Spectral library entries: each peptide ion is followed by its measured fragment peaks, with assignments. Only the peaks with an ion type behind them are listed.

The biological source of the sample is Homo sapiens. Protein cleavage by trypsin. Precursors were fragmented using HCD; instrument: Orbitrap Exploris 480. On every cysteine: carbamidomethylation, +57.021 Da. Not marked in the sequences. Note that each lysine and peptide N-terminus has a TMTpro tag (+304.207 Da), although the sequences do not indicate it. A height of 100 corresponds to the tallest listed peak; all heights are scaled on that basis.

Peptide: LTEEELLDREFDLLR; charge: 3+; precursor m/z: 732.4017
120.0808	39 "immonium F"
158.0922	13 "y1-NH3"
175.1188	100 "y1"
305.2143	43 "cleaved tag"
401.2868	79 "y3"
418.2984	23 "b1"
474.7663	28 "y7++"
648.3895	12 "b3"
663.3831	13 "y5"
709.8847	11 "y11++"
777.4314	17 "b4"
897.9575	35 "b12++"
906.4666	20 "b5"
931.4988	12 "y7-NH3"
1046.5255	14 "y8-NH3"
1159.6122	13 "y9-NH3"
Posterior probability: 99%

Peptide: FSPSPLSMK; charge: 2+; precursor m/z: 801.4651
120.0808	16 "immonium F"
298.1754	7 "int SPL"
305.2145	59 "cleaved tag"
424.2880	30 "a1"
451.3200	100 "y1"
452.2830	60 "b1"
511.3201	10 "a2"
539.3151	48 "b2"
582.3600	20 "y2"
669.3929	38 "y3"
695.4052	9 "a4"
723.4011	35 "b4"
879.5295	48 "y5"
905.5455	9 "a6"
933.5372	14 "b6"
966.5626	9 "y6"
1020.5690	10 "b7"
1063.6150	27 "y7"
1150.6454	15 "y8"
Posterior probability: 99%

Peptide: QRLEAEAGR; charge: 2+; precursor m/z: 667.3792
112.0870	15 "immonium R-NH3"
158.0924	13 "y1-NH3"
175.1190	43 "y1"
215.1139	6 "y2-NH3"
232.1405	5 "y2"
286.1508	5 "y3-NH3"
303.1777	46 "y3"
305.2148	5 "cleaved tag"
433.2730	8 "b1"
503.2577	20 "y5"
516.2939	5 "b6++"
572.3466	5 "b2-NH3"
589.3743	5 "b2"
632.3004	5 "y6"
658.3716	8 "p-H2O++"
658.8663	100 "p-NH3++"
685.4313	6 "b3-NH3"
745.3849	13 "y7"
803.5078	6 "a4"
814.4747	9 "b4-NH3"
831.4996	9 "b4"
884.4584	4 "y8-NH3"
885.5110	4 "b5-NH3"
1003.5866	17 "a6"
1014.5532	5 "b6-NH3"
1031.5818	17 "b6"
Posterior probability: 99%